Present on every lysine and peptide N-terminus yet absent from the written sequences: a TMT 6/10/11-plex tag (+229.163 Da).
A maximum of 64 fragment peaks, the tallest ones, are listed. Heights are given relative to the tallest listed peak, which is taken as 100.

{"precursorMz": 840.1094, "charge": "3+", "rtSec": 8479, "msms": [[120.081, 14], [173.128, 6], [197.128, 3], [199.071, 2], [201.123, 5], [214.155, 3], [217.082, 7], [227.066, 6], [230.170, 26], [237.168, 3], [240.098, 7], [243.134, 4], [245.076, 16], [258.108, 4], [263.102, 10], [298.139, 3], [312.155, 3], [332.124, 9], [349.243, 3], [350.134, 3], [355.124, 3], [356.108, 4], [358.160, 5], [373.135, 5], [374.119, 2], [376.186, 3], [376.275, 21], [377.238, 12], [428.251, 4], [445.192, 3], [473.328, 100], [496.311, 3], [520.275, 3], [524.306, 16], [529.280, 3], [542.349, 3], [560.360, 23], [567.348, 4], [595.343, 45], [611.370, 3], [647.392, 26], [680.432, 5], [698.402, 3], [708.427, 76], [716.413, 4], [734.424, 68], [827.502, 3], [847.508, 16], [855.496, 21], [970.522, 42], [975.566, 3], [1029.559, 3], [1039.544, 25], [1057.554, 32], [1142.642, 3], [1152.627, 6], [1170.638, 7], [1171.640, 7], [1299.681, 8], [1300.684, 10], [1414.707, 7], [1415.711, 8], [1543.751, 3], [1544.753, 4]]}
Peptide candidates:
- FFALFDSLEDEQISSSPK: 0.99
Modified residues: only the fixed ones
Theoretical neutral mass: 2517.3045 Da
Share of listed intensity explained: 96%
Cleavages seen: 17 of 17
From protein: alpha-glucosidase (CD98hc, A0A0B4KGE4)
Protein positions: 351-368
Neutral mass: 2517.306 Da
Annotation: {"y1": 376.275, "y2": 473.328, "y2^2": 237.168, "y3": 560.360, "y4": 647.392, "y5": 734.424, "y6": 847.508, "y7": 975.566, "b1": 377.238, "b2": 524.306, "b3": 595.343, "b4": 708.427, "b5": 855.496, "b6": 970.522, "b7": 1057.554, "b8": 1170.638, "b9": 1299.681, "b10": 1414.707, "b11": 1543.751, "y3-18": 542.349, "y5-18": 716.413, "b7-18": 1039.544, "b8-18": 1152.627, "a1": 349.243, "a2": 496.311, "a3": 567.348, "a4": 680.432, "a5": 827.502, "a7": 1029.559, "a8": 1142.642, "internal SL-28": 173.128, "internal SL": 201.123, "internal ED-28": 217.082, "internal ED-18": 227.066, "internal EQ-18": 240.098, "internal LE": 243.134, "internal ED": 245.076, "internal EQ": 258.108, "internal FD": 263.102, "internal FDS-18": 332.124, "internal FDS": 350.134, "internal DEQ-18": 355.124, "internal EDE-18": 356.108, "internal LED": 358.160, "internal DEQ": 373.135, "internal EDE": 374.119, "internal LFD": 376.186, "internal DSLE": 445.192, "F immonium": 120.081, "tag ion": 230.170, "b8 M+1": 1171.640, "b9 M+1": 1300.684, "b10 M+1": 1415.711, "b11 M+1": 1544.753}

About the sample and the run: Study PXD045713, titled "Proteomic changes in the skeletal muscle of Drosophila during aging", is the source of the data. Sample species: Drosophila melanogaster. The sample: run type: fraction series; strain: w1118; material: thorax (skeletal muscle), male; mixed conditions: age 1 week and 8 weeks; fraction: 8. Proteins were subjected to digestion with trypsin. The measurements used Orbitrap Fusion as the mass spectrometer and HCD for fragmentation.